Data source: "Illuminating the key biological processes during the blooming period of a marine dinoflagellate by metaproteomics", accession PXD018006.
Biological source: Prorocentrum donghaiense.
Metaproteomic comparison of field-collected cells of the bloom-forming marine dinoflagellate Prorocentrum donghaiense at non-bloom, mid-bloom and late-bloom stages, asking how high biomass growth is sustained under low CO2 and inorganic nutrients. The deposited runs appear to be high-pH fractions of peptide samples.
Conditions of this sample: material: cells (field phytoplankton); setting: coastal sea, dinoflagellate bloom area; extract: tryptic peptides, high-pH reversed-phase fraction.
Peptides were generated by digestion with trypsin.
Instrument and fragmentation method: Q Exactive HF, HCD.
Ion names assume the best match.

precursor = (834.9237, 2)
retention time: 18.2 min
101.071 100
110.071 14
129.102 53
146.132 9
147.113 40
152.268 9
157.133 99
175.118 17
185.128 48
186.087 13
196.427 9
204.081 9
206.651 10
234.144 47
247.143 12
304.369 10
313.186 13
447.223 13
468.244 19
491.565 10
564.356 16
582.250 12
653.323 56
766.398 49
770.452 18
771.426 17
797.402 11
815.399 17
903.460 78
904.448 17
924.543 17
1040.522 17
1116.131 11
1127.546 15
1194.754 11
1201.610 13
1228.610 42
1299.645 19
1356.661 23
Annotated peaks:
| m/z | ion |
|---|---|
| 101.071 | imm(Q) |
| 157.133 | a2 |
| 653.323 | y6 |
| 129.102 | y1-H2O |
| 185.128 | b2 |
| 234.144 | y2 |
| 1228.610 | y11 |
| 147.113 | y1 |
| 1356.661 | y13 |
| 1299.645 | y12 |
| 468.244 | y4 |
| 1040.522 | y9 |
| 1127.546 | y10 |
| 110.071 | imm(H) |
| 186.087 | int QG |
| 313.186 | b3 |
| 1201.610 | b12 |
Possible sequences:
1. AIQGATSHHLGQSFSK (99%)
Modified residues: none
Calculated mass: 1667.8380 Da
Explained intensity: 62%
Bonds covered: 10 of 15
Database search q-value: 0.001
From protein: proline--tRNA ligase (PCOR1329_LOCUS45645, A0ABN9U7X3)
Protein positions: 35-50